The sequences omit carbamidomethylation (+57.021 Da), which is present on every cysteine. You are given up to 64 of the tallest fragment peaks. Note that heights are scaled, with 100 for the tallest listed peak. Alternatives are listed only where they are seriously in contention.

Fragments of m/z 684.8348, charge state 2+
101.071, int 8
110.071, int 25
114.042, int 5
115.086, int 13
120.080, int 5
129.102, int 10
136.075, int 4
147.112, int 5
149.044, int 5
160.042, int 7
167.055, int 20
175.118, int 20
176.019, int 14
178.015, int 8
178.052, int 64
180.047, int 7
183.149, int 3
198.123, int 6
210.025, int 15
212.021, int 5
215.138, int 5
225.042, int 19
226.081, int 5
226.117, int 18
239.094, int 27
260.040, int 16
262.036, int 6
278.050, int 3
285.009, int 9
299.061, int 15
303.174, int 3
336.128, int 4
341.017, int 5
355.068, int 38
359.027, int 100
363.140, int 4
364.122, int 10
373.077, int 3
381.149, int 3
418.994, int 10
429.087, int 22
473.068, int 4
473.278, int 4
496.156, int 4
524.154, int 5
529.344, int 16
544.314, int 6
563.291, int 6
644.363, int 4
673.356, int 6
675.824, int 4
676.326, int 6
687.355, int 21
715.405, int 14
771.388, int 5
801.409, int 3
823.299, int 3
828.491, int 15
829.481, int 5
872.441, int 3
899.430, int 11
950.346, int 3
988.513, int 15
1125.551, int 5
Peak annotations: 175.12 = y1 | 303.17 = y2 | 529.34 = y4 | 644.36 = y5 | 715.41 = y6 | 828.49 = y7 | 988.51 = y8 | 563.29 = y9²⁺ | 381.15 = b3 | 226.08 = b2-H2O | 363.14 = b3-H2O | 364.12 = b3-NH3 | 524.15 = b4-NH3 | 823.30 = b7-NH3 | 101.07 = a1 | 675.82 = precursor-H2O²⁺ | 676.33 = precursor-NH3²⁺ | 110.07 = imm(H)
Sequences that fit:
#1 QDHCLADLLQR (very high, 99%)
Modifications: only the fixed ones; Formula: C56H93N19O19S; Bond coverage: 8 of 10; Source protein: Formyltetrahydrofolate deformylase (purU, A0A0K2G6V3); Position in protein: 102-112

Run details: Biological source: Nitrospira moscoviensis. Sample details: run type: fraction series; strain: M-1; genome: NZ_CP011801.1; material: cells; medium: NOB mineral salts medium with nitrite; setting: membrane bioreactor, steady state; extract: soluble protein fraction, high pH reversed-phase fractionated; fraction: high pH fraction 4. The protease here was trypsin. For these measurements the instrument was Q Exactive.